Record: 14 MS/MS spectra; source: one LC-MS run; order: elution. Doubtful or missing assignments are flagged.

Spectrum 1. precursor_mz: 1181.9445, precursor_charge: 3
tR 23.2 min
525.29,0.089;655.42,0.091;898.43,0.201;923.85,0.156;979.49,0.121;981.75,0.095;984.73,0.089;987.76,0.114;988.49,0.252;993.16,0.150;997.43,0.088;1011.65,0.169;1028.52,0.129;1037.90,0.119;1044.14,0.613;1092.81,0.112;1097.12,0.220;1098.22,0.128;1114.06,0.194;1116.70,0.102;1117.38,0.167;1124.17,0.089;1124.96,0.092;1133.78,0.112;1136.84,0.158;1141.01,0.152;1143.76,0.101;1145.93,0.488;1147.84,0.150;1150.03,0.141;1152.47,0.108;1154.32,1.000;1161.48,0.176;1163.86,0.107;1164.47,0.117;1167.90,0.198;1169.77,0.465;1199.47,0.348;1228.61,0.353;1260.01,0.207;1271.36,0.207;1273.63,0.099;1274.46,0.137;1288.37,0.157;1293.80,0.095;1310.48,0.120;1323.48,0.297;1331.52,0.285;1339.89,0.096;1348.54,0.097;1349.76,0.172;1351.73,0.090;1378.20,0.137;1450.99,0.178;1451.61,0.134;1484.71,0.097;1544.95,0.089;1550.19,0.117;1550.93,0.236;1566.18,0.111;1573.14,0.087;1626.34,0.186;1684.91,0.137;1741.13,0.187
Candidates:
* EYAIVNVGELNAFEENTVVTPELLLEYGFIR picked at isotope +2 [possible, 50%]
* other [possible, 50%]
Identified fragments: 655.42 -> y5, 997.43 -> y17^2 or b18^2, 1097.12 -> b20^2, 1145.93 -> b21^2, 1273.63 -> b12, 1323.48 -> b24^2, 1349.76 -> y11, 1450.99 -> y12

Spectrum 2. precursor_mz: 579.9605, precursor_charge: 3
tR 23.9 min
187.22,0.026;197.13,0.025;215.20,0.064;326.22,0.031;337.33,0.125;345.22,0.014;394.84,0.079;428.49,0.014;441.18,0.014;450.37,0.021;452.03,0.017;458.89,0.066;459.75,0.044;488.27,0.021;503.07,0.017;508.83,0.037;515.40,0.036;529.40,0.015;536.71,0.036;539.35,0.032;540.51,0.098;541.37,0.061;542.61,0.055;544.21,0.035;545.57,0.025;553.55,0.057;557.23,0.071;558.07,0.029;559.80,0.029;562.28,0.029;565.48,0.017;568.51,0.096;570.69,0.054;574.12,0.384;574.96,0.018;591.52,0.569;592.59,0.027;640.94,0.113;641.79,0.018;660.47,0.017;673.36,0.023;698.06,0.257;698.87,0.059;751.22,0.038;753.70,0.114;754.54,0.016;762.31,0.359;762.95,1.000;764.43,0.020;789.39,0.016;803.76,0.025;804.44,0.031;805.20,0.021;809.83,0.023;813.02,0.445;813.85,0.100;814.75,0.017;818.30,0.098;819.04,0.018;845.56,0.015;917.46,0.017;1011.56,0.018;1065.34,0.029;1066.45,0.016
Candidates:
* ITENVTYEN[Deamidated]GKEIAR [confident, 98%]
PTMs: deamidation on N9
Identified fragments: 187.22 -> a2, 197.13 -> b2-18, 215.20 -> b2, 326.22 -> b3-18, 337.33 -> y6^2, 488.27 -> y4, 539.35 -> b5-18, 540.51 -> y9^2 or b5-17, 557.23 -> b5, 558.07 -> b5+i, 574.12 -> precursor-18^3, 591.52 -> y10^2, 640.94 -> y11^2, 673.36 -> y6, 698.06 -> y12^2, 753.70 -> y13-18^2 or y13-17^2, 762.31 -> y13^2, 813.02 -> y14^2, 917.46 -> y8, 1065.34 -> b9, 1066.45 -> b9+i

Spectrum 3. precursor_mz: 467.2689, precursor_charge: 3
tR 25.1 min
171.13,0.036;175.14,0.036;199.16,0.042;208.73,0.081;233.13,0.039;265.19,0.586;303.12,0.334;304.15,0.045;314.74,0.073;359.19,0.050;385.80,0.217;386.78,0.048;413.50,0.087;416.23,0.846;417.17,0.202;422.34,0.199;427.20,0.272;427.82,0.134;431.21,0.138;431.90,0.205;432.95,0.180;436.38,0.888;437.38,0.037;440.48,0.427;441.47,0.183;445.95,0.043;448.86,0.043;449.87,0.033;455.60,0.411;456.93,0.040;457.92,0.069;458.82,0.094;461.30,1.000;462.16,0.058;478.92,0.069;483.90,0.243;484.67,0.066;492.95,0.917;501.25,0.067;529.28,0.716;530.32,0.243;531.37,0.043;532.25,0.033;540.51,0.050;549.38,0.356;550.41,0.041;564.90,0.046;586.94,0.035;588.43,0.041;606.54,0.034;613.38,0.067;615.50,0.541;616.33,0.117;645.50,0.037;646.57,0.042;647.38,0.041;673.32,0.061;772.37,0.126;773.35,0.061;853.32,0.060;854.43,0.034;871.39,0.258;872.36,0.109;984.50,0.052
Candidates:
* GLTEKGDAVLIQR [confident, 99%]
PTMs: none
Identified fragments: 171.13 -> b2, 175.14 -> y1, 208.73 -> y3^2, 265.19 -> b5^2 or y4^2, 303.12 -> y2, 314.74 -> y5^2, 416.23 -> y3, 417.17 -> y3+i, 427.20 -> b9-18^2 or y8-18^2, 436.38 -> y8^2 or b9^2, 461.30 -> precursor-18^3, 483.90 -> b10-18^2, 492.95 -> b10^2, 501.25 -> a5, 529.28 -> y4 or b5, 549.38 -> b11^2, 564.90 -> y10^2, 613.38 -> b12^2, 615.50 -> y11^2, 772.37 -> b8, 773.35 -> b8+i, 871.39 -> b9 or y8, 984.50 -> b10

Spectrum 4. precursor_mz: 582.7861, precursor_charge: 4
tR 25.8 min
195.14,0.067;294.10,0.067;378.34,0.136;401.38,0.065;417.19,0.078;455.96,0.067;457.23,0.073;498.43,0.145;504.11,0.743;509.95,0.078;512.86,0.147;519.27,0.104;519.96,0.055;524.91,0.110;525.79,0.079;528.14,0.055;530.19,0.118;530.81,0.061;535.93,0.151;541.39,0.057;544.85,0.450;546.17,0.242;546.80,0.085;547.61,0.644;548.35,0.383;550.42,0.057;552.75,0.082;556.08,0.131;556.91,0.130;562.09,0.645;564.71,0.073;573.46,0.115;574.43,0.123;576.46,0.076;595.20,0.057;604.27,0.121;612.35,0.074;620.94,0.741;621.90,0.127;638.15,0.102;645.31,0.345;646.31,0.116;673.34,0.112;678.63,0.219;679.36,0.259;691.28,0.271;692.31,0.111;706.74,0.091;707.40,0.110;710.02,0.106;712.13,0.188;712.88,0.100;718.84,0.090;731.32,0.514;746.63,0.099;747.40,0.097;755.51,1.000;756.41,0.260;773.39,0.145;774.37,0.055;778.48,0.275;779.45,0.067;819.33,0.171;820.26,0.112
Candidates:
* HGVYFSKPGN[Deamidated]GIC[Carbamidomethyl]HQVEIER [confident, 98%]
PTMs: deamidation on N10 and carbamidomethylation on C13
Identified fragments: 195.14 -> b2, 294.10 -> b3, 417.19 -> y3, 457.23 -> b4, 504.11 -> y13^3, 528.14 -> y4-18, 535.93 -> y8^2 or b10-18^2, 544.85 -> b10^2, 546.17 -> y4, 562.09 -> b15^3, 573.46 -> b11^2, 604.27 -> b5, 620.94 -> y10^2, 645.31 -> y5, 646.31 -> y5+i, 691.28 -> b6, 692.31 -> b6+i, 706.74 -> y12^2, 710.02 -> b13^2, 731.32 -> y19^3, 755.51 -> y13^2, 773.39 -> y6, 774.37 -> y6+i, 778.48 -> b14^2, 819.33 -> b7 or y14^2

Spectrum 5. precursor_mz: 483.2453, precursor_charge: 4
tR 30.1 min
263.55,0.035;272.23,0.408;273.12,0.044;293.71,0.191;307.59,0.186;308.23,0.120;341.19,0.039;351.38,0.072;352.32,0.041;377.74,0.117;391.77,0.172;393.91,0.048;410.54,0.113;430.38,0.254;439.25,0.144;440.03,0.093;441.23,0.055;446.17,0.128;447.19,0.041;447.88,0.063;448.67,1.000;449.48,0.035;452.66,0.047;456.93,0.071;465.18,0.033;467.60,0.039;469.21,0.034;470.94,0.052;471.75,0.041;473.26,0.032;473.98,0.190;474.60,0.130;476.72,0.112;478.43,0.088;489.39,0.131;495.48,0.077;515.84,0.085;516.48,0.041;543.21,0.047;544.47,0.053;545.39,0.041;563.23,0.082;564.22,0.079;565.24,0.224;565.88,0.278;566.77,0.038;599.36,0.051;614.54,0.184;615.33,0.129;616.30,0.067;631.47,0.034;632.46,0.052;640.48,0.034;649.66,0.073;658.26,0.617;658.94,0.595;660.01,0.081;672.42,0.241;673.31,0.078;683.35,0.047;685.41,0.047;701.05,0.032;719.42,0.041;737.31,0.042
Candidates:
* C[Carbamidomethyl]REPASVVDEIEFLHK picked at isotope +1 [confident, 99%]
PTMs: carbamidomethylation on C1
Identified fragments: 272.23 -> b4^2, 307.59 -> b5^2, 410.54 -> y10^3, 446.17 -> b3, 447.19 -> b3+i, 515.84 -> y8^2, 543.21 -> b4, 544.47 -> y4, 565.24 -> y9^2, 658.26 -> y11^2

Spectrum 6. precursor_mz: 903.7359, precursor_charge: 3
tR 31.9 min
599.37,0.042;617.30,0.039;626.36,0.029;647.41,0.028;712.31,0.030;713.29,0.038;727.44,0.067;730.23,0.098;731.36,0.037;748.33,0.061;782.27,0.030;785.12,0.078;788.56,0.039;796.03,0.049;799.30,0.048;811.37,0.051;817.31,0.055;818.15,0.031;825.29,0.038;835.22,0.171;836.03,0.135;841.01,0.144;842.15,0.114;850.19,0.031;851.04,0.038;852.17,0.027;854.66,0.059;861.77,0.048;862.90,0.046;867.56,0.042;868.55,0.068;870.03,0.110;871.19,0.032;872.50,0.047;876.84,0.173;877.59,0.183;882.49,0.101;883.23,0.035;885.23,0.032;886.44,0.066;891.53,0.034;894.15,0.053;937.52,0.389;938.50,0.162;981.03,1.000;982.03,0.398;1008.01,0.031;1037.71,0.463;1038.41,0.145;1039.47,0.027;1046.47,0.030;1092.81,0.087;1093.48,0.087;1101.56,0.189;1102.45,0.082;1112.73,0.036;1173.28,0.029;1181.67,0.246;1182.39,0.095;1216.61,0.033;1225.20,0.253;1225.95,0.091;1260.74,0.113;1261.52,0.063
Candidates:
* TSASC[Carbamidomethyl]QISGFTDMAGGMSFRPTAGDR picked at isotope +1 [probable, 90%]
PTMs: carbamidomethylation on C5
Identified fragments: 727.44 -> y14^2, 730.23 -> b7-18, 748.33 -> b7, 835.22 -> b8 or y16^2, 841.01 -> y24^3, 870.03 -> y25^3, 937.52 -> y18^2, 981.03 -> y19^2, 1037.71 -> y20^2, 1038.41 -> b20-17^2 or b20-18^2, 1101.56 -> y21^2, 1181.67 -> b23^2 or y22^2, 1225.20 -> y23^2, 1260.74 -> y24^2

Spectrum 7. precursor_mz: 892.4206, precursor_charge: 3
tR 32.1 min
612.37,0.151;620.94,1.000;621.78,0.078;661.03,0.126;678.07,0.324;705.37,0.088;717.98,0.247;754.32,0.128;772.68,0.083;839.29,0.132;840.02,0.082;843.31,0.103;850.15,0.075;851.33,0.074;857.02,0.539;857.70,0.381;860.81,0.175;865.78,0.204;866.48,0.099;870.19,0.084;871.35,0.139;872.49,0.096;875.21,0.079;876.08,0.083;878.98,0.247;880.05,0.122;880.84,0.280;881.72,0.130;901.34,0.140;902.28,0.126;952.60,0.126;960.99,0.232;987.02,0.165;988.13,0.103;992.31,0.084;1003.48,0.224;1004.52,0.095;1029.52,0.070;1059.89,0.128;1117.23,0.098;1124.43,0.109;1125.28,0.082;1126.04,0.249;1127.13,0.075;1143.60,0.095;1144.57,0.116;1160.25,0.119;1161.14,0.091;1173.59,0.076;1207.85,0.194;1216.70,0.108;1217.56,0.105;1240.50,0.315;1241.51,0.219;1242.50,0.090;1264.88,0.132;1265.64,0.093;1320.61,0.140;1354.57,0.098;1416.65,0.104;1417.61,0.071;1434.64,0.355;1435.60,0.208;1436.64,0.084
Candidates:
* ELLAENPDKYFNPNQFSNEYNK picked at isotope +1 [confident, 99%]
PTMs: none
Identified fragments: 620.94 -> y10^2, 661.03 -> b11^2, 678.07 -> y11^2, 717.98 -> b12^2, 754.32 -> y6, 901.34 -> y7, 960.99 -> b16^2, 1029.52 -> y8, 1059.89 -> y17^2, 1124.43 -> y18^2, 1126.04 -> b19^2, 1143.60 -> y9, 1160.25 -> y19^2, 1173.59 -> b10, 1207.85 -> b20^2 or y20-18^2, 1216.70 -> y20^2, 1240.50 -> y10, 1241.51 -> y10+i, 1320.61 -> b11, 1354.57 -> y11, 1434.64 -> b12, 1435.60 -> b12+i

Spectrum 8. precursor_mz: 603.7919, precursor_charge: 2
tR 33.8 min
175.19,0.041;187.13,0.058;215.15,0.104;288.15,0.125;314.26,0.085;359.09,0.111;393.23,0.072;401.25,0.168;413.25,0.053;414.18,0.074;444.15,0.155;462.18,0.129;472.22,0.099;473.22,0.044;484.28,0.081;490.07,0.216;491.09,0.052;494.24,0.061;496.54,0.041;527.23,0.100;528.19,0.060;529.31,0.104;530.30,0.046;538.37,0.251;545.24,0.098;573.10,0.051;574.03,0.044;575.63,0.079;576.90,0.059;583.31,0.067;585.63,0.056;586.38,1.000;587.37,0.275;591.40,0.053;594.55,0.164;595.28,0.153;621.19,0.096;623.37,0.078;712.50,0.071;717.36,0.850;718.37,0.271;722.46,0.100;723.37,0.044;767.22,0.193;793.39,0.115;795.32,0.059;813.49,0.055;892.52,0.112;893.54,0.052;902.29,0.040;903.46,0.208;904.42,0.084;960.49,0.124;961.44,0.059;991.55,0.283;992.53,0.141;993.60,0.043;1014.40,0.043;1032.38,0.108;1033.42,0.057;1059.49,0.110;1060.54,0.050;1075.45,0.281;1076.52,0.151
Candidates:
* MN[Deamidated]GWMGQLIR [confident, 98%]
PTMs: deamidation on N2
Identified fragments: 175.19 -> y1, 288.15 -> y2, 359.09 -> y6^2, 401.25 -> y3, 462.18 -> a4, 472.22 -> b4-18, 490.07 -> b4, 491.09 -> b4+i, 529.31 -> y4, 530.30 -> y4+i, 538.37 -> y9^2, 586.38 -> y5, 587.37 -> y5+i, 594.55 -> precursor-18^2, 621.19 -> b5, 717.36 -> y6, 718.37 -> y6+i, 902.29 -> b8-17, 903.46 -> y7, 904.42 -> y7+i, 960.49 -> y8, 961.44 -> y8+i, 1014.40 -> b9-18, 1032.38 -> b9, 1033.42 -> b9+i, 1075.45 -> y9, 1076.52 -> y9+i

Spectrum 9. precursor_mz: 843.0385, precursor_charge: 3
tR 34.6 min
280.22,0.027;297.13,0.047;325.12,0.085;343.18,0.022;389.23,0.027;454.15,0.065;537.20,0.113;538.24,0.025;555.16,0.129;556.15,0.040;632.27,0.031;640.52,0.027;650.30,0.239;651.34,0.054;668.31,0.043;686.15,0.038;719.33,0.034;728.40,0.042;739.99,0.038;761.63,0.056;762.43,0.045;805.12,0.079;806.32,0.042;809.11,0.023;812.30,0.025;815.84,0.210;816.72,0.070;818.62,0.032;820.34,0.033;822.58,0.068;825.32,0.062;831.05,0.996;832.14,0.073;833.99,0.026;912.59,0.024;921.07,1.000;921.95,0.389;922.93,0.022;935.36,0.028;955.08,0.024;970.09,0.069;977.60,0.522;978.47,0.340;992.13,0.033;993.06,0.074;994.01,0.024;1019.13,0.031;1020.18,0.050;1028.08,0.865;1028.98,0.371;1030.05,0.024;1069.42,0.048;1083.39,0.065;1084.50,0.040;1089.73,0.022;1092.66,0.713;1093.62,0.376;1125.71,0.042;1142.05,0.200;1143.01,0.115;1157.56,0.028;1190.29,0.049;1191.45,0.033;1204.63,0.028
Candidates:
* ENVETIC[Carbamidomethyl]AMVVEESGMGNYEHK picked at isotope +1 [probable, 90%]
PTMs: carbamidomethylation on C7
Identified fragments: 325.12 -> b3-18, 343.18 -> b3, 454.15 -> b4-18, 537.20 -> y14^3, 555.16 -> b5-18 or y15-18^3, 668.31 -> b6-18, 739.99 -> y13^2, 815.84 -> b15-18^2, 921.07 -> y16^2, 935.36 -> y8, 977.60 -> y17^2, 1028.08 -> y18^2, 1092.66 -> y19^2, 1142.05 -> y20^2

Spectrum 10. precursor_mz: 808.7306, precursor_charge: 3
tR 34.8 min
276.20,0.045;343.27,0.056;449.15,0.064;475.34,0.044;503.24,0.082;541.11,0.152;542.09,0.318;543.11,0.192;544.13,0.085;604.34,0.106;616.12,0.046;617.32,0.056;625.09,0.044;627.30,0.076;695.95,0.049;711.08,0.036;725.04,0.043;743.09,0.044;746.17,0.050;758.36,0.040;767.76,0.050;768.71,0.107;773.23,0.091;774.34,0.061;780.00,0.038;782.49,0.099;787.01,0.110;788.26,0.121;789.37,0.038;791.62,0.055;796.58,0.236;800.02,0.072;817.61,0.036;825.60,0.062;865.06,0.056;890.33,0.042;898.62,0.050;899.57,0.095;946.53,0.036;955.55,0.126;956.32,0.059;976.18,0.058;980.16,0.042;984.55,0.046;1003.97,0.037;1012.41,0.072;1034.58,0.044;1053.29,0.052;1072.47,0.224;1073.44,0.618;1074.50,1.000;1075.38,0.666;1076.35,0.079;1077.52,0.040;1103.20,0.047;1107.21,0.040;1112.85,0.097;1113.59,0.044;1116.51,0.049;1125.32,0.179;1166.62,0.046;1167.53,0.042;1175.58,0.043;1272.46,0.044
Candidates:
* AAEEIIFNSVTSGASNDIEQATR picked at isotope +1 [confident, 99%]
PTMs: none
Identified fragments: 276.20 -> y2, 475.34 -> y4, 604.34 -> y5, 627.30 -> b6, 695.95 -> b14^2, 725.04 -> y14^2, 768.71 -> y15^2, 796.58 -> b16^2, 825.60 -> y16^2, 955.55 -> y18^2, 1074.50 -> b10 or b21^2, 1125.32 -> b22^2, 1175.58 -> b11

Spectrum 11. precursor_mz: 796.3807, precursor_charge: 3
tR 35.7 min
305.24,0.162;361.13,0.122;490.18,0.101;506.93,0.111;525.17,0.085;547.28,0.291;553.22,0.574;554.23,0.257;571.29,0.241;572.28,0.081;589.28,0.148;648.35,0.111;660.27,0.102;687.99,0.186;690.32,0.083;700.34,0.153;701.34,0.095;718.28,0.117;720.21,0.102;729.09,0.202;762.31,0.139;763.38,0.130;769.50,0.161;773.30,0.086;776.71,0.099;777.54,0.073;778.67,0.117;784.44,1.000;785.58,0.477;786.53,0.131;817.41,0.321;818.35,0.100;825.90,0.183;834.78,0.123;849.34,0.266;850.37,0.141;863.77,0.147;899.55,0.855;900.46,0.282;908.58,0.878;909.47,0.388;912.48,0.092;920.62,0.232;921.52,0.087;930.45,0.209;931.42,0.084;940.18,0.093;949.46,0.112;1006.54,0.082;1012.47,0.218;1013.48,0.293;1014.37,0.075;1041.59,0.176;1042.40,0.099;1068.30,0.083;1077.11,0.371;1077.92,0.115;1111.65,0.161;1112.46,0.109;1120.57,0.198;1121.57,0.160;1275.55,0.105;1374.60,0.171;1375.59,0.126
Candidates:
* EDINVFVLDTEVYSN[Deamidated]TGGQASK [likely, 80%]
* EDINVFVLDTEVYSNTGGQASK picked at isotope +1 [unlikely, 15%]
Either deamidation, or the instrument picked a heavier isotope.
Species: Eubacterium limosum
Identified fragments, taking the likeliest candidate: 305.24 -> y3, 490.18 -> y5, 547.28 -> y6, 553.22 -> b5-18, 571.29 -> b5, 572.28 -> b5+i, 648.35 -> y7, 687.99 -> b12^2, 690.32 -> a6, 700.34 -> b6-18, 718.28 -> b6, 763.38 -> y8, 769.50 -> b13^2, 817.41 -> b7, 818.35 -> b7+i, 850.37 -> y9, 912.48 -> b8-18, 930.45 -> b8, 931.42 -> b8+i, 949.46 -> b17^2 or y18-18^2, 1013.48 -> y10, 1014.37 -> y10+i, 1275.55 -> b11, 1374.60 -> b12, 1375.59 -> b12+i

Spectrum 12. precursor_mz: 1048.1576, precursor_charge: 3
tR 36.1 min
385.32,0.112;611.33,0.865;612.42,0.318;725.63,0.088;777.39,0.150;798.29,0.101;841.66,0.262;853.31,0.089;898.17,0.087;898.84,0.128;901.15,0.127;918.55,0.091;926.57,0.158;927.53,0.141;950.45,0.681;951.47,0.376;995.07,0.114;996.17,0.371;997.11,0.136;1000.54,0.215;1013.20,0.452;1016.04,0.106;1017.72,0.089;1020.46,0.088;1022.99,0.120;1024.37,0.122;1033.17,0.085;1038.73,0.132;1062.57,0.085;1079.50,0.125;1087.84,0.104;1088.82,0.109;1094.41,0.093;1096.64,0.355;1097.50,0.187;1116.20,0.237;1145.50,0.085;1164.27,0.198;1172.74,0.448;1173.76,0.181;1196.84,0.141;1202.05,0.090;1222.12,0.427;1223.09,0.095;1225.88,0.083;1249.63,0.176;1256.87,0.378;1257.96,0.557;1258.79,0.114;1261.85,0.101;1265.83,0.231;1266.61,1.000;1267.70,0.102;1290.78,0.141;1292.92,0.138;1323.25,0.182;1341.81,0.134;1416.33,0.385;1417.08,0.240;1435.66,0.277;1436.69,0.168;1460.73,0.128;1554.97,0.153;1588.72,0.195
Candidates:
* YFGEMAVNETFGNKPDFDEPEIPEIPR picked at isotope +1 [confident, 99%]
PTMs: none
Identified fragments: 385.32 -> y3, 611.33 -> y5, 612.42 -> y5+i, 777.39 -> y13^2, 798.29 -> b7, 841.66 -> y14^2, 853.31 -> y7, 898.84 -> y15^2, 901.15 -> b16^2, 950.45 -> y8, 951.47 -> y8+i, 1000.54 -> y17^2, 1022.99 -> b18-18^2, 1024.37 -> b9-17, 1062.57 -> y9-17, 1079.50 -> y9, 1096.64 -> b19^2, 1172.74 -> y20^2, 1222.12 -> y21^2, 1257.96 -> y22^2, 1323.25 -> y23^2, 1341.81 -> y11, 1416.33 -> y25^2, 1435.66 -> b25^2, 1460.73 -> b13, 1588.72 -> b14

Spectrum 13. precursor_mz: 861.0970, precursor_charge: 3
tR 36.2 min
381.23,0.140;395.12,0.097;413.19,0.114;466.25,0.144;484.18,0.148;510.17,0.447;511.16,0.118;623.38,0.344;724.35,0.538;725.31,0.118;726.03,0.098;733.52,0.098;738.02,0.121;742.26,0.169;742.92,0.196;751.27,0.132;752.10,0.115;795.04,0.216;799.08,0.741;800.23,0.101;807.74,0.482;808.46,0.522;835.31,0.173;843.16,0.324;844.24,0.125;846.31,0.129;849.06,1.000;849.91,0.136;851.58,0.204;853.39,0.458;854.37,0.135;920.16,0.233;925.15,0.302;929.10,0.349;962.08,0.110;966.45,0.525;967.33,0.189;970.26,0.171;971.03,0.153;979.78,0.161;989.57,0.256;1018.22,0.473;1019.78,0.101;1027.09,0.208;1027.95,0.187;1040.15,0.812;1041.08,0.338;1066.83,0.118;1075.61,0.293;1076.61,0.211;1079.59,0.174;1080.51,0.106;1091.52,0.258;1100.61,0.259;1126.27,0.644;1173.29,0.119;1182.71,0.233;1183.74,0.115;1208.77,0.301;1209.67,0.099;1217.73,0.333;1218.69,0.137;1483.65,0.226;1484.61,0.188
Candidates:
* ESLTATEFINHEEILETLEYAK picked at isotope +1 [confident, 99%]
PTMs: none
Identified fragments: 381.23 -> y3, 413.19 -> b4-18, 484.18 -> b5-18, 510.17 -> y4, 511.16 -> y4+i, 623.38 -> y5, 724.35 -> y6, 725.31 -> y6+i, 738.02 -> y12^2, 742.26 -> b13-18^2, 751.27 -> b13^2 or y19^3, 795.04 -> y13^2, 799.08 -> b14-18^2, 807.74 -> b14^2, 851.58 -> y14^2, 853.39 -> y7, 854.37 -> y7+i, 920.16 -> b16-18^2, 925.15 -> y15^2, 929.10 -> b16^2, 966.45 -> y8, 967.33 -> y8+i, 979.78 -> b17^2, 989.57 -> y16^2, 1027.09 -> b18-18^2, 1040.15 -> y17^2, 1075.61 -> y18^2, 1079.59 -> y9, 1080.51 -> y9+i, 1091.52 -> b19-18^2, 1100.61 -> b19^2, 1126.27 -> y19^2, 1182.71 -> y20^2, 1208.77 -> y10 or b21-18^2, 1217.73 -> b21^2, 1483.65 -> b13-18, 1484.61 -> b13-18+i

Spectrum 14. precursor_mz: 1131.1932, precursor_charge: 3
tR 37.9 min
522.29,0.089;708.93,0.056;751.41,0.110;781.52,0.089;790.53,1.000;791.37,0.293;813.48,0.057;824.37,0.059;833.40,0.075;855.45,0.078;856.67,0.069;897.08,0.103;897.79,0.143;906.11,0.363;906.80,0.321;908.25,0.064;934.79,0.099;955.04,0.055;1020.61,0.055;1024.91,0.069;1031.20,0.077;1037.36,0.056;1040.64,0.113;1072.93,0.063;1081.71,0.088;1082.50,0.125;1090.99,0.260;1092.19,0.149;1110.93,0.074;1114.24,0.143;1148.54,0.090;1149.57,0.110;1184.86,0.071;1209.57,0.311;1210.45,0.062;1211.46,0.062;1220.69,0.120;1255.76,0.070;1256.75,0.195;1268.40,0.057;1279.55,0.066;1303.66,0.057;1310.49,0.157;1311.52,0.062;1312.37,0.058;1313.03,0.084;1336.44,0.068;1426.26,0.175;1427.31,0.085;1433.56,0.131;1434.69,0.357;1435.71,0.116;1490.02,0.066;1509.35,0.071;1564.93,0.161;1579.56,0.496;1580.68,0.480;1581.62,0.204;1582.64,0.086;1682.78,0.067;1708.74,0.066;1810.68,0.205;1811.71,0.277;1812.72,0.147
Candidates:
* KQSGGSGQFGDVWVTFEPGDTPNDDFVFIDK picked at isotope +2 [probable, 90%]
PTMs: none
Identified fragments: 522.29 -> y4, 751.41 -> y6-17, 790.53 -> y14^2, 897.08 -> b17-18^2, 906.11 -> b17^2, 1040.64 -> b20^2, 1090.99 -> b21^2, 1148.54 -> b12, 1209.57 -> y10, 1210.45 -> y10+i, 1256.75 -> y22^2, 1310.49 -> y11, 1433.56 -> b14, 1434.69 -> b27^2, 1564.93 -> b29^2, 1579.56 -> y14, 1580.68 -> y14+i, 1708.74 -> y15, 1810.68 -> b17, 1811.71 -> b17+i

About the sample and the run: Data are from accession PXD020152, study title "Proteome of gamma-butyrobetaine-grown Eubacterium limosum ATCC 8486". Biological source: Eubacterium limosum. Proteome of Eubacterium limosum grown on gamma-butyrobetaine to identify enzymes for its demethylation. Four biological replicate cultures were analyzed; comparison to lactate-grown cells comes from earlier datasets. Experimental condition: strain: ATCC 8486; genome: CP019962.1; material: cells; treatment: gamma-butyrobetaine as growth substrate; dose: 50 mM; medium: defined anaerobic low salt medium. Protease for the digest: trypsin. Acquisition instrument: Orbitrap Fusion. Fragment tolerance: 0.5 m/z.